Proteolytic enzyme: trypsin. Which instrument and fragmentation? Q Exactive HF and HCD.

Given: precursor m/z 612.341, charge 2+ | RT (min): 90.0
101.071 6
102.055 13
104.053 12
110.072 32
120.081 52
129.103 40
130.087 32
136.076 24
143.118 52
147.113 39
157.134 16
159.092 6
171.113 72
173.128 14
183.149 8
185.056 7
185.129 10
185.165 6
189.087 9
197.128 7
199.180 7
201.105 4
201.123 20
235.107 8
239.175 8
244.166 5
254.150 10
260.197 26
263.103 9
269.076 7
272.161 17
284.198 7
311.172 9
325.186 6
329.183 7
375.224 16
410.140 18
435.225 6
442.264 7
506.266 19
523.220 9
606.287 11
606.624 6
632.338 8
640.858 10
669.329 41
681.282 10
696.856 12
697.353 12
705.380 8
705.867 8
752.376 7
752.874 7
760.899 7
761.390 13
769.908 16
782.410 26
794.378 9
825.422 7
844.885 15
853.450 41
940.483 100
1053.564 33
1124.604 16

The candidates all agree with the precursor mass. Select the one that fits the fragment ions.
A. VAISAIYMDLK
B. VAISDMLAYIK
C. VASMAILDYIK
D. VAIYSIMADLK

VAISAIYMDLK (A). Per candidate, the matched b and y ions number 13 for A, 8 for B, 5 for C and 8 for D.

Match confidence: secure
Assigned peaks:
- 104.05: imm. M
- 129.10: y1-H2O
- 130.09: y1-NH3
- 136.08: imm. Y
- 143.12: a2
- 147.11: y1
- 157.13: int(AI-CO)
- 171.11: b2
- 173.13: int(IS-CO)
- 185.13: int(AI)
- 201.12: int(IS)
- 254.15: int(AIS-H2O)
- 260.20: y2
- 272.16: int(AIS)
- 284.20: b3
- 375.22: y3
- 410.14: int(YMD)
- 435.23: int(SAIY)
- 442.26: b5
- 506.27: y4
- 523.22: int(IYMD)
- 669.33: y5
- 782.41: y6
- 853.45: y7
- 940.48: y8
- 1053.56: y9
- 1124.60: y10